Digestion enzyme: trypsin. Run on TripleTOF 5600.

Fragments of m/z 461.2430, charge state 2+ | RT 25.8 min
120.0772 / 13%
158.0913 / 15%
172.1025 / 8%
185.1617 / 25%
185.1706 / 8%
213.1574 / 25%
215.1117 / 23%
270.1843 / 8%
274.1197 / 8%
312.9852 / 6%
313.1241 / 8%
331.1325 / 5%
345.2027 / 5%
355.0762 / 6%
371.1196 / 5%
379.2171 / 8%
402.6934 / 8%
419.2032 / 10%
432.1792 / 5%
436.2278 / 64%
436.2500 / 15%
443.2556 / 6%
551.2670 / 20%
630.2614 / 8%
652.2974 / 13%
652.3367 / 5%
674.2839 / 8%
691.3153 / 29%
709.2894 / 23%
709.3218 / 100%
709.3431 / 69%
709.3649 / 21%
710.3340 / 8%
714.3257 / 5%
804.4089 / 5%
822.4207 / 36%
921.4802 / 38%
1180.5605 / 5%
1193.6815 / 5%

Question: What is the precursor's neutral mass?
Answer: A neutral mass of 920.471 Da follows from (m/z − 1.00728) × 2.

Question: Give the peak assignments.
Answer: [(436.23, "y4"), (551.27, "y5 +D"), (652.30, "y6 +T"), (709.32, "y7 +G"), (822.42, "y8 +L"), (213.16, "b2 +VL"), (270.18, "b3 +G"), (158.09, "y1-NH3"), (215.11, "y2-NH3"), (419.20, "y4-NH3"), (691.32, "y7-H2O"), (804.41, "y8-H2O"), (402.69, "y8-H2O²⁺"), (185.16, "a2"), (120.08, "imm(F)")]

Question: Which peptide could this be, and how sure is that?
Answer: VLGTDGFGR
Certainty: 99%
Close rivals: none found

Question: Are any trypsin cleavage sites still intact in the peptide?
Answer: No.